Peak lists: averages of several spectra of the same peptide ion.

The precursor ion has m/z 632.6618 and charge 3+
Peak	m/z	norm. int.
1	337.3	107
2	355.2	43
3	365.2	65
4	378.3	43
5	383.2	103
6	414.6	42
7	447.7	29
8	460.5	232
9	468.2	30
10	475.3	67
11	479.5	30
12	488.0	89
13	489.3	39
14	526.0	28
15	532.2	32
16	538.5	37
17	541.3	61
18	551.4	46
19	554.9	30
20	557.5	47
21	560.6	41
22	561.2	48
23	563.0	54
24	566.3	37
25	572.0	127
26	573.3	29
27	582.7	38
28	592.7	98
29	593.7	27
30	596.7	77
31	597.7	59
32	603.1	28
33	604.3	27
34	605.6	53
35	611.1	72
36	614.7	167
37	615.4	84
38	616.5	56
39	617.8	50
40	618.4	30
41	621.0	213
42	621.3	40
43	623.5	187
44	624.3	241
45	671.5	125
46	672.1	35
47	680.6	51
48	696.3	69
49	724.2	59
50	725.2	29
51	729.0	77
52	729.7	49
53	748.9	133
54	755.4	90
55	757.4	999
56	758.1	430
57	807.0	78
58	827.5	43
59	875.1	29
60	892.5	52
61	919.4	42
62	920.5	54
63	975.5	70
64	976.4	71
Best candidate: Q[Gln->pyro-Glu]ATVGDNNTEKPGLLDLK (prob. 0.99)
Molecular formula: C81H134N22O30 | Calculated mass: 1894.9636 Da | Matched intensity: 26% | Taxon: Schizosaccharomyces pombe | Residues the ladder does not order: Q1-V4, G5-D6, N8-K11, P12-K18
Explained peaks: 383.2 b4+; 614.7 y11++; 671.5 y12++; 755.4 y7+; 757.4 y14++

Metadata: Species sampled: Schizosaccharomyces pombe. The experiment used CID for fragmentation. MS2 resolution: low (0.5 m/z tolerance).